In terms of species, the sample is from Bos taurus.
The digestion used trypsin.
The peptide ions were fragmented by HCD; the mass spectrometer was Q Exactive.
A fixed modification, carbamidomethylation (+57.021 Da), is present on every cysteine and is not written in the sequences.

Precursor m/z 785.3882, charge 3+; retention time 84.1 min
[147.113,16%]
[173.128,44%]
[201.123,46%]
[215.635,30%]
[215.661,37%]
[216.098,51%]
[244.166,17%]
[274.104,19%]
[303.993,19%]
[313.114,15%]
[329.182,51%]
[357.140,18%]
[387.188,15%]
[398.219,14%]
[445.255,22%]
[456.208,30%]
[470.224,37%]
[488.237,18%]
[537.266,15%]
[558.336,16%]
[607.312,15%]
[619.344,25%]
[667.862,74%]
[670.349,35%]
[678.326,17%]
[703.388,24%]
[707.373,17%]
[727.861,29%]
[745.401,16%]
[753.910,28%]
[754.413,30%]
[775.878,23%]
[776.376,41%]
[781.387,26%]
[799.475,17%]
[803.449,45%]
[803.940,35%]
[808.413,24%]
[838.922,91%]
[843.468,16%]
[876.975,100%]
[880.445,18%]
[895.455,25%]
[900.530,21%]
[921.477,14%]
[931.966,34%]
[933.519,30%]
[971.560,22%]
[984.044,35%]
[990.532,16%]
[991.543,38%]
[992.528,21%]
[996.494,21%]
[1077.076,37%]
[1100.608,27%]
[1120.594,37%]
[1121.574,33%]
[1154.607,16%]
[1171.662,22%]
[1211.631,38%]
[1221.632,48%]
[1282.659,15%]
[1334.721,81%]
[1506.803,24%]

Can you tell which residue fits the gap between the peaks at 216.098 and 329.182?
The interval measures 113.084 and matches leucine or isoleucine (L/I), residue mass 113.084.

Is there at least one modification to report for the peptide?
None.

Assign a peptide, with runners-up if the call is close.
TNLYWPGTAEPMLVSSPEHPK
Conf.: firm

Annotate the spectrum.
147.11 (y1) | 216.10 (b2) | 244.17 (y2) | 329.18 (b3) | 678.33 (b5) | 781.39 (y7) | 838.92 (y16++) | 931.97 (y17++) | 1221.63 (y11)
Probably mixed in: ISGETIFVTAPHEATAGIIGVNR (3+), giving 201.12 (b2) | 387.19 (b4) | 445.26 (y4) | 488.24 (b5) | 558.34 (y5) | 799.48 (y8) | 900.53 (y9) | 971.56 (y10) | 1100.61 (y11) | 1334.72 (y13) | 1506.80 (y15)